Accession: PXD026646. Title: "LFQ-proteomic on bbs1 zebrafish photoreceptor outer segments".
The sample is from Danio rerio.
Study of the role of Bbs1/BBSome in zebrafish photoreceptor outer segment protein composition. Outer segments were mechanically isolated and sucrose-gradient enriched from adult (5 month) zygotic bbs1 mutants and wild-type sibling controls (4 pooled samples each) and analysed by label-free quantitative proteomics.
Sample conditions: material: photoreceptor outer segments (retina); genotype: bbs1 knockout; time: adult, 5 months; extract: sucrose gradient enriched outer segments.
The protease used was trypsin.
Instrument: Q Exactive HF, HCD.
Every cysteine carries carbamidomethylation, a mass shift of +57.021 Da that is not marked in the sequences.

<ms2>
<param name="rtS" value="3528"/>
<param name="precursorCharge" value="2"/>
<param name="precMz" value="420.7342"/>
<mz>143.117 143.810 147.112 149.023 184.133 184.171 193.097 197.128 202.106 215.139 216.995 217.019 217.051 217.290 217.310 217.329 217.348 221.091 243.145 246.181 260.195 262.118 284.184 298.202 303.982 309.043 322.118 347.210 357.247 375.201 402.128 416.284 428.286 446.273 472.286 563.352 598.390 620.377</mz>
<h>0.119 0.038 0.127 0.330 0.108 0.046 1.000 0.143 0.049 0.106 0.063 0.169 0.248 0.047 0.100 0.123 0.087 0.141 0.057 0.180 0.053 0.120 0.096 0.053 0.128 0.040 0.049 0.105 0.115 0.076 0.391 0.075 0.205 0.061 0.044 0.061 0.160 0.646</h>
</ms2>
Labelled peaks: {"147.11": "y1 +K", "246.18": "y2 +V", "416.28": "y4 +GI", "563.35": "y5 +F", "620.38": "y6 +G", "221.09": "b2 +GY", "193.10": "a2", "262.12": "internal GFG", "375.20": "internal GFGI"}
Assignment: GYGFGIVK
Reliability: confident
Precursor mass error: -0.3 ppm; Matched intensity: 42%; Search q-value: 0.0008; Protein match: Non-selective voltage-gated ion channel VDAC3 (zgc:56235, Q7ZV39); Location: 21-28; Organism: Danio rerio; Residues whose order the peaks leave open: G1-Y2, G5-I6